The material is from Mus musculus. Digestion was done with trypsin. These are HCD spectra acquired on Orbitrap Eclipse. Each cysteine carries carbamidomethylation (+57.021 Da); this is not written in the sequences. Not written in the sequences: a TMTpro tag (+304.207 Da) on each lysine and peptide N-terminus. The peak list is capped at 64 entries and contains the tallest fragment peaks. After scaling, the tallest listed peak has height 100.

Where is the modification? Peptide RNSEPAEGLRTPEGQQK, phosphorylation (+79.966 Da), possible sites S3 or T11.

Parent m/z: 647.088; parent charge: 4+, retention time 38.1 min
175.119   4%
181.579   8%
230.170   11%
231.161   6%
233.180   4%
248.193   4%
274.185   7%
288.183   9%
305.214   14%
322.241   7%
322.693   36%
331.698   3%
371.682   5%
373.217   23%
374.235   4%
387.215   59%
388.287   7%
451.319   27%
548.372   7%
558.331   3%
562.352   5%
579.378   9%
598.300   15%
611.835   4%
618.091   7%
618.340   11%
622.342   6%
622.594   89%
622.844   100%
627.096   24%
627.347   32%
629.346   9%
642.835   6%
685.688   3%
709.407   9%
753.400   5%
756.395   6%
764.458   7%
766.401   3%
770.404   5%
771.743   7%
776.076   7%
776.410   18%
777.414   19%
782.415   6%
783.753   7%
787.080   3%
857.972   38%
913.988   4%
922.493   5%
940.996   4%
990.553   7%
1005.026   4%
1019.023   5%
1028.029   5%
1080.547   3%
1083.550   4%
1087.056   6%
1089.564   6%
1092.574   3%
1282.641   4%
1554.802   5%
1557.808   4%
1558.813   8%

Site: S3. Peptide: RNS(+79.97)EPAEGLRTPEGQQK. Ion evidence (y(10)²⁺ at 709.407, y(13)²⁺ at 857.972 and y(14)²⁺ at 922.493) fits S3, not T11.

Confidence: 99%
Peak labels: [(451.319, "y(1)"), (579.378, "y(2)"), (764.458, "y(4)"), (990.553, "y(6)"), (709.407, "y(10)²⁺"), (857.972, "y(13)²⁺"), (922.493, "y(14)²⁺"), (231.161, "b(1)²⁺"), (288.183, "b(2)²⁺"), (371.682, "b(3)²⁺"), (562.352, "y(2)-NH3"), (913.988, "y(14)-NH3²⁺"), (558.331, "b(2)-NH3"), (322.693, "b(3)-H3PO4²⁺"), (387.215, "b(4)-H3PO4²⁺"), (1019.023, "b(16)-H3PO4²⁺"), (622.594, "parent-H3PO4⁴⁺"), (642.835, "parent-NH3⁴⁺"), (305.214, "intact tag"), (622.844, "parent-H3PO4⁴⁺ 13C")]